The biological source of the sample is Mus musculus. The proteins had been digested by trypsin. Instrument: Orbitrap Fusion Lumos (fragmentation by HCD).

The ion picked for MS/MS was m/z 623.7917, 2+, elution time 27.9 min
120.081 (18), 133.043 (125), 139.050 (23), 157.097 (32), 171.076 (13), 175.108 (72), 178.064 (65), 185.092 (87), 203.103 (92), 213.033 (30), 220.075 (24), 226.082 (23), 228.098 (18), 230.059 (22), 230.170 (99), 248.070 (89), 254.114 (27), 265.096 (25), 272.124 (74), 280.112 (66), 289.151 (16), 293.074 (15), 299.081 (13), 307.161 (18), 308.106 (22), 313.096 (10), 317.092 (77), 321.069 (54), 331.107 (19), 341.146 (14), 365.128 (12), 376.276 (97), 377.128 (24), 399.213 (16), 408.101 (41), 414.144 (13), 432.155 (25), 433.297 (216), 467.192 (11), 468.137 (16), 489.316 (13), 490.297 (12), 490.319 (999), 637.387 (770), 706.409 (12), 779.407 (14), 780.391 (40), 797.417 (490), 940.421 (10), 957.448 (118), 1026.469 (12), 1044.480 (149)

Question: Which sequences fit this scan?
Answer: TTSC(cam)C(cam)FGGK(tmt)
How sure: confident, 99%
Alternative assignments: nothing close

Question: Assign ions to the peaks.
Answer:
m/z 490.319: y3
m/z 637.387: y4
m/z 797.417: y5
m/z 433.297: y2
m/z 1044.480: y7
m/z 133.043: immonium C(cam)
m/z 957.448: y6
m/z 230.170: whole tag
m/z 376.276: y1
m/z 203.103: b2
m/z 248.070: int SC(cam)
m/z 185.092: b2-18
m/z 272.124: b3-18
m/z 175.108: a2
m/z 280.112: int C(cam)F-28
m/z 321.069: int C(cam)C(cam)
m/z 408.101: int SC(cam)C(cam)
m/z 780.391: y5-17
m/z 432.155: b4-18
m/z 220.075: int SC(cam)-28
m/z 230.059: int SC(cam)-18
m/z 308.106: int C(cam)F
m/z 120.081: immonium F
m/z 468.137: int C(cam)C(cam)F
m/z 399.213: y5^2
m/z 293.074: int C(cam)C(cam)-28
m/z 1026.469: y7-18
m/z 365.128: int C(cam)FG
m/z 940.421: y6-17

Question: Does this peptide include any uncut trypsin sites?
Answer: No site was missed.

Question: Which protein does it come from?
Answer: Regucalcin (Rgn, Q64374), residues 245 to 253.